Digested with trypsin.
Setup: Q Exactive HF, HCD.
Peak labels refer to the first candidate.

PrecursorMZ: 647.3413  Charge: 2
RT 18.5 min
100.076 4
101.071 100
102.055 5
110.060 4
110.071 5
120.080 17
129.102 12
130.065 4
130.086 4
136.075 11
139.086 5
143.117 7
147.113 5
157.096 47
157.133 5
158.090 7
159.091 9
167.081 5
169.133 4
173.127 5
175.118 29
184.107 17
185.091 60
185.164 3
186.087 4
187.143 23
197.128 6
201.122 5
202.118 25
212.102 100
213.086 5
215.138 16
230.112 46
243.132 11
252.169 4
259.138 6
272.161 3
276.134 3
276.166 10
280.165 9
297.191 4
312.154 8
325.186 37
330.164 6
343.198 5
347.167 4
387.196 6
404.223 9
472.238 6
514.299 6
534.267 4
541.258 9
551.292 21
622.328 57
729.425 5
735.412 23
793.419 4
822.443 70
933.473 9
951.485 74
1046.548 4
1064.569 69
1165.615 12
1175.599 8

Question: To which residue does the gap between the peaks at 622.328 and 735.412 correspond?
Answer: Delta = 113.084; match: leucine or isoleucine (L/I) (residue mass 113.084).

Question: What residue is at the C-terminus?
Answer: Residue: arginine (R).

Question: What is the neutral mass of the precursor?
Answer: Take the m/z, subtract 1.00728, multiply what remains by 2, and you get 1292.668 Da.

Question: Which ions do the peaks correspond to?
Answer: y1 at 175.118, y2 at 276.166, y3 at 404.223, y4 at 551.292, y5 at 622.328, y6 at 735.412, y7 at 822.443, y8 at 951.485, y9 at 1064.569, y10 at 1165.615, b2 at 230.112, b3 at 343.198, b4 at 472.238, y1-NH3 at 158.090, y2-NH3 at 259.138, y3-NH3 at 387.196, y4-NH3 at 534.267, y8-H2O at 933.473, b2-H2O at 212.102, b3-H2O at 325.186, b5-H2O at 541.258, a1 at 101.071, a2 at 202.118, internal SI-CO at 173.127, internal TL-CO at 187.143, internal TL-H2O at 197.128, internal SI at 201.122, internal TL at 215.138, internal LE at 243.132, internal SIA at 272.161, internal FQ at 276.134, internal LES-H2O at 312.154, internal LES at 330.164, imm. E at 102.055, imm. F at 120.080

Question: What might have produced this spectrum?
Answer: [Carbamidomethyl]-ATLESIAFQTR [probable]

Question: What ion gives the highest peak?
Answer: The identity of the m/z 212.102 peak is b2-H2O: the first 2 residues (AT), charge 1+ after loss of water.

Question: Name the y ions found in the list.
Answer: y1, y2, y3, y4, y5, y6, y7, y8, y9 and y10.